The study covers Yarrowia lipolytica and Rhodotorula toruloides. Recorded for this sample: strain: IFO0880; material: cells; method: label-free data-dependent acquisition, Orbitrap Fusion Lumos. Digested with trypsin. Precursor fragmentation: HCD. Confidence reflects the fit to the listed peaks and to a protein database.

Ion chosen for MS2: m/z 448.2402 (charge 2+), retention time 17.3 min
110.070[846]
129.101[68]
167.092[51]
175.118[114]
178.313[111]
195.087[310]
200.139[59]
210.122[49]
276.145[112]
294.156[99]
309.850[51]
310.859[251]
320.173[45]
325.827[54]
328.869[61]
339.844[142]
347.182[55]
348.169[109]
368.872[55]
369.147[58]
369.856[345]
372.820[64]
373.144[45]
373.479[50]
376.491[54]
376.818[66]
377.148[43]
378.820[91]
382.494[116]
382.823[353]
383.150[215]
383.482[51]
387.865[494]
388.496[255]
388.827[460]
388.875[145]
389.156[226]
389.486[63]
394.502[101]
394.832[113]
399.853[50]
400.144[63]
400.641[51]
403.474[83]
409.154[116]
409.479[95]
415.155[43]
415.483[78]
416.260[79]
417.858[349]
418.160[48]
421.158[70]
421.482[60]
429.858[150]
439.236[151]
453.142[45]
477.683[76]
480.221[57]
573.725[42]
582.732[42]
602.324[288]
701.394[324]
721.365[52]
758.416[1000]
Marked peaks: 175.118 [y1 +R] | 416.260 [y3 +LQ] | 602.324 [y5 +GE] | 701.394 [y6 +V] | 758.416 [y7 +G] | 195.087 [b2 +HG] | 294.156 [b3 +V] | 480.221 [b5 +GE] | 721.365 [b7 +LQ] | 276.145 [b3-H2O] | 167.092 [a2] | 439.236 [prec-H2O++] | 110.070 [Imm-H]
Peptide: HGVGELQR
Conf.: good, 95%
Could also be: none
PTMs: none
Molecular formula: C37H62N14O12
Theoretical neutral mass: 894.4672 Da
Precursor mass error: -1.5 ppm
Explained intensity: 37%
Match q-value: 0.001
Precursor neutral mass: 894.466 Da
Residues the ladder does not order: G4-E5, L6-Q7